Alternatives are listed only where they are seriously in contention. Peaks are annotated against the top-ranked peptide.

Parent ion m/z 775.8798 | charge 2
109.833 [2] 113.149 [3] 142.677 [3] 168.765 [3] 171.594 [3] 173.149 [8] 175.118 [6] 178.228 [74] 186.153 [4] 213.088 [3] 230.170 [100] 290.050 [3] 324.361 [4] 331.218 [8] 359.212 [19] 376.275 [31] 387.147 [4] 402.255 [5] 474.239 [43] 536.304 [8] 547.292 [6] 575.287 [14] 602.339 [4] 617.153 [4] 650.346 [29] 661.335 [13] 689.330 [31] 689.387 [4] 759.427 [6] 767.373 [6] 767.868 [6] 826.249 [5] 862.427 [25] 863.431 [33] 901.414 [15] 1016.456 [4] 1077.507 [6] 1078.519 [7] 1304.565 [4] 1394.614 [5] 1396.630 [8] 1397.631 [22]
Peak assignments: 376.275 (y1), 536.304 (y2), 650.346 (y3), 862.427 (y5), 1077.507 (y7), 359.212 (b1), 474.239 (b2), 575.287 (b3), 689.330 (b4), 901.414 (b6), 331.218 (a1), 547.292 (a3), 661.335 (a4), 213.088 (int PD), 230.170 (intact tag), 1078.519 (y7 iso1)
Proposed peptides:
  (tmt)-EDTNPDNC(cam)K(tmt), 0.99
Monoisotopic mass: 1549.7448 Da; Intensity explained: 60%; Bond coverage: 7 of 8; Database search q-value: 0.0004; Taxon: Rattus norvegicus; Precursor neutral mass: 1549.745 Da

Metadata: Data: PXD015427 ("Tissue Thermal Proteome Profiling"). organism=Rattus norvegicus. Protease for the digest: trypsin. Mass spectrometer: Q Exactive. Fragmentation method: HCD.